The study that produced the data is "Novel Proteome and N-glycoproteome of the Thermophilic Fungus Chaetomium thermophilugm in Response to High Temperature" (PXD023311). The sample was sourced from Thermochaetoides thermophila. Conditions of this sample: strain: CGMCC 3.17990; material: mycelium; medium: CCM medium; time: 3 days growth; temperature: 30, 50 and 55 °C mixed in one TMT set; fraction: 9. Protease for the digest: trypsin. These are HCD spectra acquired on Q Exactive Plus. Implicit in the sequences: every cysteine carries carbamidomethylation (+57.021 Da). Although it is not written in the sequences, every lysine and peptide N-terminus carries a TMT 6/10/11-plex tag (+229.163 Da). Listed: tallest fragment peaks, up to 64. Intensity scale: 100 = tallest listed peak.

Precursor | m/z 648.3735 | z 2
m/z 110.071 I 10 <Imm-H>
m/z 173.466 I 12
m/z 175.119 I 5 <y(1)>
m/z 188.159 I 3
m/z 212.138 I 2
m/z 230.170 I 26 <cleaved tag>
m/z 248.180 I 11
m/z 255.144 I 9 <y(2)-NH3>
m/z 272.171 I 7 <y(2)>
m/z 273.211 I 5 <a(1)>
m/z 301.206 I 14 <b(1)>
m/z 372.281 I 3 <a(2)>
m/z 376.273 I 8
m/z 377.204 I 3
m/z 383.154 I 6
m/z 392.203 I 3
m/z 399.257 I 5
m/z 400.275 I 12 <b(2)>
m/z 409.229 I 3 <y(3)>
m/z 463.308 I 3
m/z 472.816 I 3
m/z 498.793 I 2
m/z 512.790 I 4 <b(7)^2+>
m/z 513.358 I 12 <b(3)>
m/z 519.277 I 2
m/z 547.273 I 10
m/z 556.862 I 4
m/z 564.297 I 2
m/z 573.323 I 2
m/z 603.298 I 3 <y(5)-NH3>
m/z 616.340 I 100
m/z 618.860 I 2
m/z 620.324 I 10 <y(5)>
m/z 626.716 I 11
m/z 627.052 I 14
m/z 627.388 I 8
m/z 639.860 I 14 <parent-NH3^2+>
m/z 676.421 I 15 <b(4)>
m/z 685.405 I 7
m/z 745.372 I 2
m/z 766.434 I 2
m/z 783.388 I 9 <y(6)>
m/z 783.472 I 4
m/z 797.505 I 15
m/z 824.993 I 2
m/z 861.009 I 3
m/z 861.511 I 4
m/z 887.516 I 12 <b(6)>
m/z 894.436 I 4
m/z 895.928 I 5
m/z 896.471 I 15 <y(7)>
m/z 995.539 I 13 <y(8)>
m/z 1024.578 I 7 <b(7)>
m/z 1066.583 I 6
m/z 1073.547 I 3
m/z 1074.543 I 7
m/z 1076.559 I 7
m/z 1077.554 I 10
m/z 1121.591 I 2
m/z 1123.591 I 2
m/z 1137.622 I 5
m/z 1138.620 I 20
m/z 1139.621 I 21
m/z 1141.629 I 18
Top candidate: AVLYPNHPR
Conf.: firm
Modified residues: only the fixed ones
Elemental formula: C57[13C]4H95N16[15N]O14
Theoretical neutral mass: 1294.7349 Da
Precursor mass error: -1.9 ppm
Matched intensity: 36%
Backbone bonds with an ion: 7 of 8
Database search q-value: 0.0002
Protein: Carboxylic ester hydrolase (CTHT_0002330, G0RZB1)
Taxon: Chaetomium thermophilum
Measured neutral mass: 1294.732 Da
Residues the ladder does not order: P5-N6